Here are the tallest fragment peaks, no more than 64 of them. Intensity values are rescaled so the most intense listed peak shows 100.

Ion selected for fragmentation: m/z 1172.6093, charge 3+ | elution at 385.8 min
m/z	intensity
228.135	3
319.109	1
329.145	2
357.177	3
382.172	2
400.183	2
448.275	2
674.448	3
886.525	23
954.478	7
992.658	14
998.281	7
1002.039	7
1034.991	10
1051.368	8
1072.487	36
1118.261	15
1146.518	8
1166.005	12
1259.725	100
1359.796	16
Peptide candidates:
  VQEAAC[Carbamidomethyl]SAFATIEEEASLHLVPYLPDILSTLK | 60%
  something else | 40%
Precursor neutral mass: 3514.806 Da
Marked peaks:
228.135	3	b2+
319.109	1	int AC[Carbamidomethyl]S
329.145	2	int QEA
357.177	3	b3+
382.172	2	none
400.183	2	int QEAA
448.275	2	y4+
674.448	3	y6+
886.525	23	y8+
954.478	7	none
992.658	14	none
998.281	7	none
1002.039	7	none
1034.991	10	none
1051.368	8	none
1072.487	36	none
1118.261	15	none
1146.518	8	none
1166.005	12	none
1259.725	100	y11+
1359.796	16	none

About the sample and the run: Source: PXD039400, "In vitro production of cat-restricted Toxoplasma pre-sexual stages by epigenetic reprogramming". Species listed for the study: Homo sapiens and Toxoplasma gondii RH. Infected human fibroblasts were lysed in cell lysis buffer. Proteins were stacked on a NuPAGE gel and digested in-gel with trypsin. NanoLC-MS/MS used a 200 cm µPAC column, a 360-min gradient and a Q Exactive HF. Sample conditions: strain: RH AP2XII-1 mAID / AP2XI-2 mAID; material: infected human foreskin fibroblast cells; genotype: AP2XII-1 and AP2XI-2 conditional double knockdown (auxin-inducible degron); treatment: indole-3-acetic acid (AP2 depletion); time: 48 h; medium: DMEM with 10% fetal bovine serum. The proteins were cleaved with trypsin. Data were collected on Q Exactive HF.